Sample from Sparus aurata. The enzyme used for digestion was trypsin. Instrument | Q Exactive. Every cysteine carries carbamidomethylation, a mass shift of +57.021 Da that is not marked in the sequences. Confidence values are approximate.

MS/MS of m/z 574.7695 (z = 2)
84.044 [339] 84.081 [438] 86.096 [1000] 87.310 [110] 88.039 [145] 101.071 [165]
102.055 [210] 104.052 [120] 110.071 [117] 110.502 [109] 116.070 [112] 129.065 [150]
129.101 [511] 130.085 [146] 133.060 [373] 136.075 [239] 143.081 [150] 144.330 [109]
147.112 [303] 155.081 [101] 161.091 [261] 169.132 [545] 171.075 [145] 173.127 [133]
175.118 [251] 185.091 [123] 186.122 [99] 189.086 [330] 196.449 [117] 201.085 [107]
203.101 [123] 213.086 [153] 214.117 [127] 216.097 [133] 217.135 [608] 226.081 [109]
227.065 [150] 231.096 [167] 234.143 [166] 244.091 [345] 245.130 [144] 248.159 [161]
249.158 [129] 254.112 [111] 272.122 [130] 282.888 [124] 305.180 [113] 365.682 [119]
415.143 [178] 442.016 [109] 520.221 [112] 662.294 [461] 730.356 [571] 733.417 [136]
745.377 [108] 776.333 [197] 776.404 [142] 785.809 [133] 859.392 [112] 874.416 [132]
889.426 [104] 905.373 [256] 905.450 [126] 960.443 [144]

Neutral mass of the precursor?
1147.524 Da. Working: subtract the proton mass 1.00728 from the m/z, then multiply by 2.

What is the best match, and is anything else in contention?
TSTEPLDEEK
Est. probability: 0.99

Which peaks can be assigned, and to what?
y1 (147.112) | y4 (520.221) | y6 (730.356) | y6²⁺ (365.682) | y7 (859.392) | y8 (960.443) | b2 (189.086) | y1-H2O (129.101) | y1-NH3 (130.085) | b2-H2O (171.075) | b3-H2O (272.122) | a2 (161.091) | imm(E-H2O) (84.044) | imm(K-NH3) (84.081) | imm(L/I) (86.096) | imm(D) (88.039) | imm(E) (102.055)

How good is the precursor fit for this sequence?
A theoretical m/z of 574.7695 puts the error at 0.0 ppm.

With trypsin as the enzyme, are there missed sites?
The peptide contains none.

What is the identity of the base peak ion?
m/z 86.096 is due to imm(L/I), that is, the immonium ion of leucine or isoleucine.

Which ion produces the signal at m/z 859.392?
mz=859.392; ion=y7; description=the last 7 residues (EPLDEEK), charge 1+